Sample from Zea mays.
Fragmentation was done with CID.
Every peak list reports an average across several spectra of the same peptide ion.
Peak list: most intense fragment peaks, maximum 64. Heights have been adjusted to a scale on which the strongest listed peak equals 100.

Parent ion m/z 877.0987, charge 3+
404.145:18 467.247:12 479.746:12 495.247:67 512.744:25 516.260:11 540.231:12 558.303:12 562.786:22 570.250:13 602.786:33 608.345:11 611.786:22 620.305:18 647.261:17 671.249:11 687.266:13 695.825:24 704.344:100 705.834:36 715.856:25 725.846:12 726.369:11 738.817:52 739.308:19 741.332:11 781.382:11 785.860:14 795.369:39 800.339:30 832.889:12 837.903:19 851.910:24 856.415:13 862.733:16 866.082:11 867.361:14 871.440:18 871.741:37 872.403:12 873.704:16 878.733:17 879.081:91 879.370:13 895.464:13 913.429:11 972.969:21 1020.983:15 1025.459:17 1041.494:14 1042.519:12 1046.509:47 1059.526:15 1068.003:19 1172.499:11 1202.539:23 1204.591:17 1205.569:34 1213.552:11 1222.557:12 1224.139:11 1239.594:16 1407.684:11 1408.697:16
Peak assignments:
495.247  y4
540.231  internal-PADQQ
558.303  b5
562.786  y9++
608.345  y5
611.786  y10-NH3++
620.305  y10++
687.266  internal-PADQQM[Oxidation]
695.825  y12-NH3++
704.344  y12++
726.369  b7-NH3
785.860  y13++
871.440  b8
1041.494  b10-H2O
1042.519  b10-NH3
1059.526  b10
1204.591  b11-H2O
1205.569  b11-NH3
1222.557  b11
1239.594  y10
1407.684  y12
1408.697  y12 M+1
Peptide call: IIETTQGQSTYPADQQM[Oxidation]LIYQGK
How sure: fairly confident